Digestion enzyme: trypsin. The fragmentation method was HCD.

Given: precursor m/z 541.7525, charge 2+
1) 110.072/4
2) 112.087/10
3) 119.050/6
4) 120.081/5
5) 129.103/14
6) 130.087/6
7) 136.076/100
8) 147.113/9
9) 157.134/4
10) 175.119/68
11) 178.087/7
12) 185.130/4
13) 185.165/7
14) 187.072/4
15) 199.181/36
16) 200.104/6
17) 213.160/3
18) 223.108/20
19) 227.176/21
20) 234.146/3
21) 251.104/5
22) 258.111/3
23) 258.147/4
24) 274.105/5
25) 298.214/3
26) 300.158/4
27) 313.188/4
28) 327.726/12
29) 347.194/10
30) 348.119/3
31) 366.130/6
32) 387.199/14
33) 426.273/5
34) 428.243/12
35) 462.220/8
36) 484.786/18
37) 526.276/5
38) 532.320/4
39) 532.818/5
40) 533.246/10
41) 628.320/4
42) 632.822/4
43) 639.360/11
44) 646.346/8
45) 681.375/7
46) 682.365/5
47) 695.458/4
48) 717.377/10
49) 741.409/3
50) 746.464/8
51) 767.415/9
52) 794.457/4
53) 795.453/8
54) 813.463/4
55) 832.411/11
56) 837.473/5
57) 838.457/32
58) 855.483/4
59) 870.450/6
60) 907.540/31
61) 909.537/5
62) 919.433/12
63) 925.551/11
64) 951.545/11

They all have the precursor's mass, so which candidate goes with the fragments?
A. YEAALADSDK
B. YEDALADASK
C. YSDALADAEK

C: YSDALADAEK.

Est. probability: 99%
Identified fragments: 129.103 = y1-H2O, 130.087 = y1-NH3, 136.076 = imm. Y, 147.113 = y1, 223.108 = a2, 251.104 = b2, 258.111 = internal ADA, 258.147 = y2-H2O, 274.105 = internal SDA, 300.158 = internal DAL, 347.194 = y3, 348.119 = b3-H2O, 366.130 = b3, 462.220 = y4, 533.246 = y5, 628.320 = y6-H2O, 646.346 = y6, 717.377 = y7, 832.411 = y8, 919.433 = y9